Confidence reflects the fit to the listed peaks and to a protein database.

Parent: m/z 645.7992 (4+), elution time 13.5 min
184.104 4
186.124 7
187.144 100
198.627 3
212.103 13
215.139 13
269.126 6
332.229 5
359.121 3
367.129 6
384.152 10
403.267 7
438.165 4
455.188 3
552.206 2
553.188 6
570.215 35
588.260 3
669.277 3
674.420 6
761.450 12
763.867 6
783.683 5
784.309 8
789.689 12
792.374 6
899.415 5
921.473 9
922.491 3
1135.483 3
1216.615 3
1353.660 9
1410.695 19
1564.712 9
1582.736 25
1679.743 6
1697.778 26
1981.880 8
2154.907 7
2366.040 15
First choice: TIPNGDADVDGN[+0.9840]GHGTHC[+57.0215]SGTIAGKK
Estimated probability: 0.70
Competing matches: TIPN[+0.9840]GDADVDGNGHGTHC[+57.0215]SGTIAGKK (prob. 0.15)
Source protein: Uncharacterized protein (SMACR_01351, A0A8S8ZR45)
Location: 209-234
Annotated peaks, assuming the first:
- 186.124: GK internal
- 187.144: a2
- 212.103: PN internal
- 215.139: b2
- 269.126: PNG internal
- 332.229: y3
- 359.121: GDAD internal
- 384.152: PNGD internal
- 403.267: y4
- 455.188: PNGDA internal
- 570.215: PNGDAD internal
- 674.420: y7
- 761.450: y8
- 921.473: y9
- 1216.615: y12
- 1353.660: y13
- 1410.695: y14
- 1582.736: y16
- 1679.743: y17-H2O
- 1697.778: y17
- 2366.040: y24

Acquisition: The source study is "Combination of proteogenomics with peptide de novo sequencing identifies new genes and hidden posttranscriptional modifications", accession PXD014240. Sample source (organism): Sordaria macrospora. Sample conditions: strain: R19027 (wild type); genotype: wild type; genome: PRJNA391581; material: mycelium; time: 7 days; medium: BMM liquid medium; method: trypsin digestion, pH 8. Protease used: trypsin.